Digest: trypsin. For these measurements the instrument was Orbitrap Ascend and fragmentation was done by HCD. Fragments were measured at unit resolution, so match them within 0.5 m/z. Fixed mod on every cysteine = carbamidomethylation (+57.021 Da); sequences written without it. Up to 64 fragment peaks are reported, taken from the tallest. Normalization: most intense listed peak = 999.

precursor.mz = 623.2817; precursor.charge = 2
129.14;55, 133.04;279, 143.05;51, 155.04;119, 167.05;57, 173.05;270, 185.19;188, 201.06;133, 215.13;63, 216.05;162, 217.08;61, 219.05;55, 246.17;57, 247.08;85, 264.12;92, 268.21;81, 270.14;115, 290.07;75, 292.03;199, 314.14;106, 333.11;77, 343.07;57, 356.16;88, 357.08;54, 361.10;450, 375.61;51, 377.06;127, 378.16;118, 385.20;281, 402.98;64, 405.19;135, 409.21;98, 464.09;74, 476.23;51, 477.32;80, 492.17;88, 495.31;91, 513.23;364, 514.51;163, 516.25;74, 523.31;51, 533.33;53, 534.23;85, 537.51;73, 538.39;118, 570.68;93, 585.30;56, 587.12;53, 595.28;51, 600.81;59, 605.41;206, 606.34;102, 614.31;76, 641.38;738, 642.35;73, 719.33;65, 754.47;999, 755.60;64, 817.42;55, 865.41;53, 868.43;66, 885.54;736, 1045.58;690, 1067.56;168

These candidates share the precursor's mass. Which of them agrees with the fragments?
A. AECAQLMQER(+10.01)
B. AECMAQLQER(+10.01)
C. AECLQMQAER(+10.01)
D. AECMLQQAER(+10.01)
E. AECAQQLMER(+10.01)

Final answer: D, AECMLQQAER(+10.01).

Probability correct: 99%
Assigned peaks: y6 = 754.47; y5 = 641.38; y7 = 885.54; y8 = 1045.58; b3 = 361.10; y4 = 513.23; y3 = 385.20; a2 = 173.05; b5 = 605.41; y1 = 185.19; y8-H2O 2+ = 514.51; b2 = 201.06; y2 = 314.14; b5 iso1 = 606.34; y4-H2O = 495.31; b4 = 492.17; a3 = 333.11; prec-H2O 2+ = 614.31; a4 = 464.09; y5 iso1 = 642.35; y7-NH3 = 868.43; y6 iso1 = 755.60; b3-H2O = 343.07; y8 2+ = 523.31